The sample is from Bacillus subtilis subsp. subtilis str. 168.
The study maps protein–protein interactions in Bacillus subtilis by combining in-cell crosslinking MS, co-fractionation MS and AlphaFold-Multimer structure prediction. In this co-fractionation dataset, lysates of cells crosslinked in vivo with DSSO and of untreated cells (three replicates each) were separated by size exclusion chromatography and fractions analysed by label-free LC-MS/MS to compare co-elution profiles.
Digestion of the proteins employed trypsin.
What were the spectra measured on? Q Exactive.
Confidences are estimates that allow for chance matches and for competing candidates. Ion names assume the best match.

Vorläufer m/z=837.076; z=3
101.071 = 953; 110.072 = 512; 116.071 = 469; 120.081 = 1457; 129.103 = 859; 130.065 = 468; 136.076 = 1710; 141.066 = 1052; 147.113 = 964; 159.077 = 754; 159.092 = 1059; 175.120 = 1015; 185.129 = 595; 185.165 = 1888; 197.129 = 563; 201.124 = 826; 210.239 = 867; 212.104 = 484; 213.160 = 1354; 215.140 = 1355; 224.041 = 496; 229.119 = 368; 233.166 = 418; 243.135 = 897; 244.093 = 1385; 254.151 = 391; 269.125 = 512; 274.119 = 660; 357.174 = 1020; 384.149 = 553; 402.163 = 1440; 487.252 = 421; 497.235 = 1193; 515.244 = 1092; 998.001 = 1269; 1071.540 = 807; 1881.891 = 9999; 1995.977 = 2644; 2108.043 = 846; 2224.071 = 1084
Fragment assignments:
mz,ion
175.12,y1
1881.89,y15
998.00,y16++
2108.04,y17
159.08,b2
402.16,b4
515.24,b5
141.07,b2-H2O
269.13,b3-H2O
384.15,b4-H2O
497.24,b5-H2O
487.25,a5
201.12,int DI-CO
229.12,int DI
244.09,int QD
101.07,imm(Q)
120.08,imm(F)
159.09,imm(W)
Matches:
* GTQDILPGESDRW[Trp->Kynurenin]QFVEQIMR (prob. 30%)
Observed mass: 2508.206 Da